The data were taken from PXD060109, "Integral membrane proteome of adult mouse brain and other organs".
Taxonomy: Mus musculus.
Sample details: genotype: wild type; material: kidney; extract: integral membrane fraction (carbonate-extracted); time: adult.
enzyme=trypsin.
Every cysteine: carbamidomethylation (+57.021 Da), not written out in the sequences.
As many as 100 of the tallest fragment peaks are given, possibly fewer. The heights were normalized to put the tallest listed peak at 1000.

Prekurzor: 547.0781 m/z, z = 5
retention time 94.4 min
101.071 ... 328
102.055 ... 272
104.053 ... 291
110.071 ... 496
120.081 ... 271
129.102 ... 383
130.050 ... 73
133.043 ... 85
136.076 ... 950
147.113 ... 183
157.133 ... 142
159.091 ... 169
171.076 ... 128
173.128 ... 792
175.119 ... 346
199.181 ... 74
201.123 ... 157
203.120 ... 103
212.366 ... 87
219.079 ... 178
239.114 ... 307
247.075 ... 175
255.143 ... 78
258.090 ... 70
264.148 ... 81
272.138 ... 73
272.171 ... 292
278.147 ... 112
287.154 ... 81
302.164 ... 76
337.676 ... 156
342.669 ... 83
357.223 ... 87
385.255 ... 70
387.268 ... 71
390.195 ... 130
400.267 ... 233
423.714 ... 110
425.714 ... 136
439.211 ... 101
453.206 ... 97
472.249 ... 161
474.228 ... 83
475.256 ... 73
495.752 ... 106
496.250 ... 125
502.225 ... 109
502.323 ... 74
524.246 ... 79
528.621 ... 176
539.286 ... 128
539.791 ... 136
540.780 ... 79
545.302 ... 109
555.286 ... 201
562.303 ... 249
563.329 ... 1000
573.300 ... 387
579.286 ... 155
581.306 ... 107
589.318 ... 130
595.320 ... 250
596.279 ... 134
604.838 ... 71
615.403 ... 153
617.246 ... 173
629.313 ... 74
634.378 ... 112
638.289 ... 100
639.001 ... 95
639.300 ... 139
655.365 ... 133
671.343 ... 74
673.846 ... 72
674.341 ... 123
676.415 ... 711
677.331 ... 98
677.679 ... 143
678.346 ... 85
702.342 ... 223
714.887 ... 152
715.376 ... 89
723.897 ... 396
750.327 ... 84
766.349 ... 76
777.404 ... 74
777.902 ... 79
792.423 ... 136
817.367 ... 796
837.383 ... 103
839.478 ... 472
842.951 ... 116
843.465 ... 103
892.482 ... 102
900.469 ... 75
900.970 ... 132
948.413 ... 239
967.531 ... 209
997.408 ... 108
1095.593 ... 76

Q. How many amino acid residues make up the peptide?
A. The peptide has 22 residues.

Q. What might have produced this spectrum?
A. SIRDTEDMVTHHTLQQYLYKPR
How sure: 0.99
Alternatives: -

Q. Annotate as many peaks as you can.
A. y1 (175.119), y2 (272.171), y3 (400.267), y4 (563.329), y5 (676.415), y6 (839.478), y7 (967.531), y8 (1095.593), y9(2+) (604.838), y10(2+) (655.365), y11(2+) (723.897), y12(2+) (792.423), y12(3+) (528.621), y13(2+) (842.951), y13(3+) (562.303), y14(2+) (892.482), y14(3+) (595.320), y15(3+) (639.001), b2 (201.123), b3 (357.223), b4 (472.249), b5 (573.300), b5(2+) (287.154), b6 (702.342), b7 (817.367), b8 (948.413), b9(2+) (524.246), y2-NH3 (255.143), y8-NH3(2+) (539.791), y11-H2O(2+) (714.887), y11-NH3(2+) (715.376), b5-H2O (555.286), b5-H2O(2+) (278.147), b6-H2O(2+) (342.669), a2 (173.128), a5 (545.302), a6 (674.341), internal-DM-CO (219.079), internal-TH (239.114), internal-DM (247.075), internal-RDTE (502.225), imm. Q (101.071), imm. E (102.055), imm. M (104.053), imm. H (110.071), imm. Y (136.076)

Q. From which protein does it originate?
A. Sodium/hydrogen exchanger 3 (Slc9a3, G3X939), residues 603 to 624.